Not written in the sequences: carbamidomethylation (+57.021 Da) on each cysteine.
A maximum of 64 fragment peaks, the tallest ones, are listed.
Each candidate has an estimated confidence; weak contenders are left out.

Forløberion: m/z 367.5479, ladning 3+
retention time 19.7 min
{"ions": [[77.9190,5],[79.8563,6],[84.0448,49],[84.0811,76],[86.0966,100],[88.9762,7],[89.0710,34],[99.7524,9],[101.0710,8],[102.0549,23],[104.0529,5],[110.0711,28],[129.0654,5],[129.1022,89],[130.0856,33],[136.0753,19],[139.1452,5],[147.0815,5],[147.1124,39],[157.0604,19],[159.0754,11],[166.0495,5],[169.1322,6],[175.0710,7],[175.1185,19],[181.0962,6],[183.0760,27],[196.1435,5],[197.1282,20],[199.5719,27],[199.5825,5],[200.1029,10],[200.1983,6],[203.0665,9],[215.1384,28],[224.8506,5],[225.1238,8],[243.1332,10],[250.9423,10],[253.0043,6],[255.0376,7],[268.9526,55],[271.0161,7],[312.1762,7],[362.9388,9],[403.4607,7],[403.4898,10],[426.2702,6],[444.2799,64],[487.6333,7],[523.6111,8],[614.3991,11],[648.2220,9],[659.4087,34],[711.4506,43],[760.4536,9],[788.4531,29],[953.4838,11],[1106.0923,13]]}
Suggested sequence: AQLESKPTVK, secure, 99%
Mods: none; Chemical formula: C48H85N13O16; Mass error: -1.7 ppm; Matched intensity: 52%; Residues the ladder does not order: A1-Q2, S5-K6, P7-V9
Assignments:
84.04 → imm. E-H2O
84.08 → imm. K-NH3
86.10 → imm. L/I
101.07 → imm. Q
102.05 → imm. E
129.10 → y1-H2O+
130.09 → y1-NH3+
147.11 → y1+
183.08 → b2-NH3+
200.10 → b2+
426.27 → y4-H2O+
444.28 → y4+
659.41 → y6+
788.45 → y7+

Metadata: Sampled organism(s): Schistosoma mansoni. Protease for the digest: trypsin. Acquired on Q Exactive HF.